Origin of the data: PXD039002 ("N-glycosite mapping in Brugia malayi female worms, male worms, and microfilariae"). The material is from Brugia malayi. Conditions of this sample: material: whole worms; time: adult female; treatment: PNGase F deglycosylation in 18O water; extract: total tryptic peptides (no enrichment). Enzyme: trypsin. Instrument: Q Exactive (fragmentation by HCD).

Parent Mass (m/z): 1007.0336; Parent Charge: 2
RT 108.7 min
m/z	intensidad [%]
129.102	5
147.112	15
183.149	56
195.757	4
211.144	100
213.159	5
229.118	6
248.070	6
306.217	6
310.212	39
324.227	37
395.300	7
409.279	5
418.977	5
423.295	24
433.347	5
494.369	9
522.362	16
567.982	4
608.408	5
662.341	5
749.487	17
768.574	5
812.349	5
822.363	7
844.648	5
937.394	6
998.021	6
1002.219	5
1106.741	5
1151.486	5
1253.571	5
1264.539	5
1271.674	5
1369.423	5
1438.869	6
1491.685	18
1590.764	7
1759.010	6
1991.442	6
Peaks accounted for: y1+ (147.112); y7+ (822.363); y8+ (937.394); y10+ (1151.486); y14+ (1491.685); y15+ (1590.764); b2+ (211.144); b3+ (324.227); b4+ (423.295); b5+ (522.362); b8+ (749.487); y1-H2O+ (129.102); b3-H2O+ (306.217); a2+ (183.149); a4+ (395.300); a5+ (494.369); parent-H2O++ (998.021); int(IV) (213.159); int(LD) (229.118); int(C(+57.02)S) (248.070); int(PIV) (310.212); int(PIVV) (409.279)
Top candidate: LPIVVGGLLDVDC(+57.02)SEDAIK
How sure: high, 99%
Mods: carbamidomethylation on C13
Chemical formula: C88H149N21O30S
Observed mass: 2012.053 Da
Residues the ladder does not order: L1-P2, G6-L8, D10-V11, C13-I18